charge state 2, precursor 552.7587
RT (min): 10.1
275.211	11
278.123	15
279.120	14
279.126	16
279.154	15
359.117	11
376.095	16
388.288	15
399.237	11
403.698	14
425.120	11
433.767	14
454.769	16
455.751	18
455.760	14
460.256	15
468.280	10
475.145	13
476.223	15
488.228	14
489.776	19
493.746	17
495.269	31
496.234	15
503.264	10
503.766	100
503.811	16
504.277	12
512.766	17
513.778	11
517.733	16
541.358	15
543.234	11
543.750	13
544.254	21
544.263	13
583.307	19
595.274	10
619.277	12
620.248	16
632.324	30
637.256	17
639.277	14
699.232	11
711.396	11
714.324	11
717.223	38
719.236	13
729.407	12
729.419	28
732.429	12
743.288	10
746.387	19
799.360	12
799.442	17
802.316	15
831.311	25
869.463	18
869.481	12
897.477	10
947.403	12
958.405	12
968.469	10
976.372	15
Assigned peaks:
275.21: y(2)
278.12: b(3)-H3PO4
359.12: b(6)(2+)
376.10: b(3)
388.29: y(3)
503.77: precursor-H3PO4(2+)
543.75: precursor-H2O(2+)
544.25: precursor-NH3(2+)
583.31: internal PEDIK
711.40: y(6)-H2O
717.22: b(6)
729.42: y(6)
869.48: y(8)-H3PO4
958.41: b(8)
First choice: HAS(ph)PEDIKK
How sure: confident, 98%
Elemental formula: C44H74N13O18P
Precursor error: +1.5 ppm
Protein match: DnaJ homolog subfamily B member 6 (DNAJB6, O75190)
Location: 13-21

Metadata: Sample: Homo sapiens. The sample: strain: HEK293T; material: cell lysate; extract: TiO2 phosphopeptide enrichment. Enzyme used for proteolysis: trypsin.